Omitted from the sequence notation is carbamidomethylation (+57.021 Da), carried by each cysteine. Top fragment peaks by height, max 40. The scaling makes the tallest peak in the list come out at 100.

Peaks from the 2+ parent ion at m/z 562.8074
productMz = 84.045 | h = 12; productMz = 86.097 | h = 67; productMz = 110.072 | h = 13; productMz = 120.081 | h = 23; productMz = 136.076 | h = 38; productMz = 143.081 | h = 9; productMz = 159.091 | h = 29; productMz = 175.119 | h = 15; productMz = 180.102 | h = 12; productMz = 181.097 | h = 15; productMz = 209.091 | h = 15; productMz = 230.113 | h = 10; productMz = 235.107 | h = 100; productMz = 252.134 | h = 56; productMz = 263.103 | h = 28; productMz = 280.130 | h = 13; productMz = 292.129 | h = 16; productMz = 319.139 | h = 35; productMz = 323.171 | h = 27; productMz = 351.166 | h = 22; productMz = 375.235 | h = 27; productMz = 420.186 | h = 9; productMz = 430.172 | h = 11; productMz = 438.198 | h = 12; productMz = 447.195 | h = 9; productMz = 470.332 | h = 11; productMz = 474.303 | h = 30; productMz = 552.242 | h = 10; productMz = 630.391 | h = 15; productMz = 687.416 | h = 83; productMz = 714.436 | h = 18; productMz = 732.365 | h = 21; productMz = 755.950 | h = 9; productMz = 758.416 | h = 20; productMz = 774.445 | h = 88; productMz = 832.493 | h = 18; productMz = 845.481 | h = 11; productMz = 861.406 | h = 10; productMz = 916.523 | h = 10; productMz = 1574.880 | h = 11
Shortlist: {"(pyro)-QPAASGGVVSLR": "99%"}
Chemical formula: C48H81N15O16 | Precursor error: +1.5 ppm | Share of listed intensity explained: 61% | Species: Arabidopsis thaliana | Observed mass: 1123.600 Da
Assignments: y1 = 175.119, y3 = 375.235, y4 = 474.303, y6 = 630.391, y7 = 687.416, y8 = 774.445, y9 = 845.481, y10 = 916.523, b2 = 209.091, b3 = 280.130, b4 = 351.166, b5 = 438.198, b7 = 552.242, b3-NH3 = 263.103, b5-H2O = 420.186, b9-H2O = 732.365, a1 = 84.045, a2 = 181.097, a3 = 252.134, a4 = 323.171, int AA = 143.081, int AAS = 230.113, immonium L/I = 86.097

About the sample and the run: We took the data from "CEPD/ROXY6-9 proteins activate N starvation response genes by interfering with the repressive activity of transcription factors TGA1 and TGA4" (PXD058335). Organism: Arabidopsis thaliana. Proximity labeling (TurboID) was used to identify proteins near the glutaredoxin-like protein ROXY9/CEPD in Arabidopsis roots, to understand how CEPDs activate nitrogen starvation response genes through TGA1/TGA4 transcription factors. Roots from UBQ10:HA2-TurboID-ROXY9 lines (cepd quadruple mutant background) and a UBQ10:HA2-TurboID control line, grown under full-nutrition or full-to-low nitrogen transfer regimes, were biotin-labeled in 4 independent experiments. Recorded for this sample: strain: Col-0; material: root; treatment: biotin 150 µM, 1 h; extract: streptavidin pull-down of biotinylated proteins. Peptides were generated by digestion with trypsin. Instrument of acquisition: Q Exactive HF. The software merged each recognised isotope cluster into one peak at charge 1.